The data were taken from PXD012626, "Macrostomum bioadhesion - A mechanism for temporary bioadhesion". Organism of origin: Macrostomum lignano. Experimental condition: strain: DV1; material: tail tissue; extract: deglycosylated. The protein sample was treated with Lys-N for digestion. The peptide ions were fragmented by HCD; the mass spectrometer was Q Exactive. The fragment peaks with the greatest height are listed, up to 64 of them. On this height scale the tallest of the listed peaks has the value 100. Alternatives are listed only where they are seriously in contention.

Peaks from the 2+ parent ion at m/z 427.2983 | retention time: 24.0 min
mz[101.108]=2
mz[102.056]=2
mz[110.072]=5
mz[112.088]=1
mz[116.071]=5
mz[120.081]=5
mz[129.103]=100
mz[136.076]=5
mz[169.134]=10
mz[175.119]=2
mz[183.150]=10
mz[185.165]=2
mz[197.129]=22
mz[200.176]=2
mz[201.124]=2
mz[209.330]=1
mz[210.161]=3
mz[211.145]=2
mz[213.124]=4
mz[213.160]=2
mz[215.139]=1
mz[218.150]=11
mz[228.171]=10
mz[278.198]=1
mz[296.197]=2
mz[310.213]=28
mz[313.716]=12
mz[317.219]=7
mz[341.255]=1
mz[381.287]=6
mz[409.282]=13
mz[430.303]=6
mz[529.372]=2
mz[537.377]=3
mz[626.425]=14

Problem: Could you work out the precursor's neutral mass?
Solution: It comes to 852.582 Da, via (m/z − 1.00728) × 2.

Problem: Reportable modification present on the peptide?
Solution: No, nothing to report.

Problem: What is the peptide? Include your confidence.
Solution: KVPVIVKA (confidence 99%)

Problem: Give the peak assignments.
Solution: 218.15 (y2 +KA), 317.22 (y3 +V), 430.30 (y4 +I), 529.37 (y5 +V), 626.43 (y6 +P), 313.72 (y6^2+), 228.17 (b2 +KV), 537.38 (b5 +PVI), 201.12 (y2-NH3), 210.16 (b2-H2O), 211.15 (b2-NH3), 310.21 (b6-NH3^2+), 101.11 (a1), 200.18 (a2), 296.20 (internal VPV), 341.26 (internal IVK), 409.28 (internal VPVI)